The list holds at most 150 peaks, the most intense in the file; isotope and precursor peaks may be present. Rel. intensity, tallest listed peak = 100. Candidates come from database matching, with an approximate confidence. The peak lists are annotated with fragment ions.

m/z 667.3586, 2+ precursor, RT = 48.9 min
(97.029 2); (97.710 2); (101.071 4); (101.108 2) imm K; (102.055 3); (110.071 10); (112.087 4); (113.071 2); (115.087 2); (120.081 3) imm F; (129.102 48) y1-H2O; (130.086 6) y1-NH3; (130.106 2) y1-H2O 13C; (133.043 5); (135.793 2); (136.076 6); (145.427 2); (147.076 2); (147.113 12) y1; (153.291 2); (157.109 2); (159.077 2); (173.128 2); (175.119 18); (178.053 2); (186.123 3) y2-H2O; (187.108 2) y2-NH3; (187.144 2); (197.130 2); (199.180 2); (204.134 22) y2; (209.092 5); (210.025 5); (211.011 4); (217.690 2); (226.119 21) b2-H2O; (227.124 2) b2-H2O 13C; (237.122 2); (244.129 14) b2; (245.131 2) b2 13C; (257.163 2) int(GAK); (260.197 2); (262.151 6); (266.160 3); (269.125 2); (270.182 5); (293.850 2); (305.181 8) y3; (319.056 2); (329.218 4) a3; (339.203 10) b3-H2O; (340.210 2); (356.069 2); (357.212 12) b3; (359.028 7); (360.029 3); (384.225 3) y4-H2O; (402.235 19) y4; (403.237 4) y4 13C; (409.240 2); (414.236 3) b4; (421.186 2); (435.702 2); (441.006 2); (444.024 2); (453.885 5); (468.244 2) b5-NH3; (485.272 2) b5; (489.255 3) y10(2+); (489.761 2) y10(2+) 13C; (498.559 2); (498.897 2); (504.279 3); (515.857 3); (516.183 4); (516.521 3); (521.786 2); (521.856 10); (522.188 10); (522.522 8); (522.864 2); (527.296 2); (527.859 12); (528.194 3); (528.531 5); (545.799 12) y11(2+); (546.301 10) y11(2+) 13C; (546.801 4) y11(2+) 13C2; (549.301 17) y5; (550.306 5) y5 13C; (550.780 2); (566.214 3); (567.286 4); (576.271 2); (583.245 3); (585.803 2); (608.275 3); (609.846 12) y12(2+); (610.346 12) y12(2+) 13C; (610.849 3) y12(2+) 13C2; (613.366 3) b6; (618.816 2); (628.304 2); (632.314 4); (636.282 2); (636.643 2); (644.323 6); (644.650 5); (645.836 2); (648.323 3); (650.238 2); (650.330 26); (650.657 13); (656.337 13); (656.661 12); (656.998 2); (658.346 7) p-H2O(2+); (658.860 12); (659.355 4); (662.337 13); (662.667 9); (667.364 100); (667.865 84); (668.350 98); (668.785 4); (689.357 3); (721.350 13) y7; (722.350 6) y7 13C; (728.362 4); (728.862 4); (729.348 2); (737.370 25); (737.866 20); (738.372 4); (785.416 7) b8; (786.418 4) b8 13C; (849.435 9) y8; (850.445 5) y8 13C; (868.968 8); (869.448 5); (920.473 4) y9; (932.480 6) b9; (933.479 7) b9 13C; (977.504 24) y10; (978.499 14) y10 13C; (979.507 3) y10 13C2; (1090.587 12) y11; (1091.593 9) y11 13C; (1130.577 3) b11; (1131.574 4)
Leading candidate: DKLGAKGDFPTGK (0.99)
Modified residues: none | Mass error: -0.8 ppm | Bond coverage: 11 of 12 | Protein match: Thyroid hormone receptor-associated protein 3 (THRAP3, Q9Y2W1) | Residues: 546-558 | Species: Homo sapiens

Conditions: Species in the dataset: Homo sapiens and Mus musculus. Protease used: trypsin. Data were collected on Q Exactive.